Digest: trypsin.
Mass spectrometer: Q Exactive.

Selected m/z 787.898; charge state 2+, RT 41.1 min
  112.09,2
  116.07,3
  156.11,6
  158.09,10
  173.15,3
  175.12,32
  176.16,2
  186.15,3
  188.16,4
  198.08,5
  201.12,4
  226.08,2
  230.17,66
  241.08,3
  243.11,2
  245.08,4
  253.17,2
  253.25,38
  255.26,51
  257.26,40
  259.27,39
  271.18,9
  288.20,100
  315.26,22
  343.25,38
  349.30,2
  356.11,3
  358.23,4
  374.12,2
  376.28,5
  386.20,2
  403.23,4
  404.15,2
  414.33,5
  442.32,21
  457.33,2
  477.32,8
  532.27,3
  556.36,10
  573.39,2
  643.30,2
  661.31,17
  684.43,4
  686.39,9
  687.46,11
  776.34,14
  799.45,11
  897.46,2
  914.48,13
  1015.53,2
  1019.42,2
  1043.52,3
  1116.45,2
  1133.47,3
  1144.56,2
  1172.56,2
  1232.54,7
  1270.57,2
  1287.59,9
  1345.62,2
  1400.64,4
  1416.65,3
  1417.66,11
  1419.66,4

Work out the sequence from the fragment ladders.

Given a precursor m/z of 787.898 and a charge of 2+, the neutral mass equals 1573.781 Da.

y series, C-terminal residue first, counted from water plus a proton (19.018):
y1 175.12: +156.10 = R
y2 288.20: +113.08 = L/I
y3 403.23: +115.03 = D
y4 532.27: +129.04 = E
y5 661.31: +129.04 = E
y6 776.34: +115.03 = D
y8 1019.42: +243.08 = maybe D + Q, or E + N; order not shown
y9 1133.47: +114.05 = N
y10 1232.54: +99.07 = V
From the last y ion to the whole peptide (MH+): 342.25 = L/I with the terminal +229.16

Stepping through the b ions from the N-terminus, beginning from a proton (1.007):
b1 343.25: +342.24 = L/I with the terminal +229.16
b2 442.32: +99.07 = V
b3 556.36: +114.04 = N
b4 684.43: +128.07 = Q
b5 799.45: +115.02 = D
b6 914.48: +115.03 = D
b7 1043.52: +129.04 = E
b8 1172.56: +129.04 = E
b9 1287.59: +115.03 = D
From the final b ion to the whole peptide (MH+ minus water): 269.19 = maybe L/I + R; order not shown

Matched to [TMT6plex]-LVNQDDEEDLR, 1573.779 Da calc. The steps do not tell L from I, so the letters chosen there are not shown by the ladders.

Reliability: 0.99
Peak identities: 175.12 = y1; 288.20 = y2; 403.23 = y3; 532.27 = y4; 661.31 = y5; 776.34 = y6; 1019.42 = y8; 1133.47 = y9; 1232.54 = y10; 343.25 = b1; 442.32 = b2; 556.36 = b3; 684.43 = b4; 799.45 = b5; 914.48 = b6; 1043.52 = b7; 1172.56 = b8; 1287.59 = b9; 158.09 = y1-NH3; 271.18 = y2-NH3; 386.20 = y3-NH3; 643.30 = y5-H2O; 1116.45 = y9-NH3; 897.46 = b6-NH3; 1270.57 = b9-NH3; 315.26 = a1; 414.33 = a2; 1015.53 = a7; 1144.56 = a8; 243.11 = internal NQ; 245.08 = internal DE; 356.11 = internal DEE-H2O; 374.12 = internal DEE; 112.09 = imm. R-NH3; 230.17 = whole tag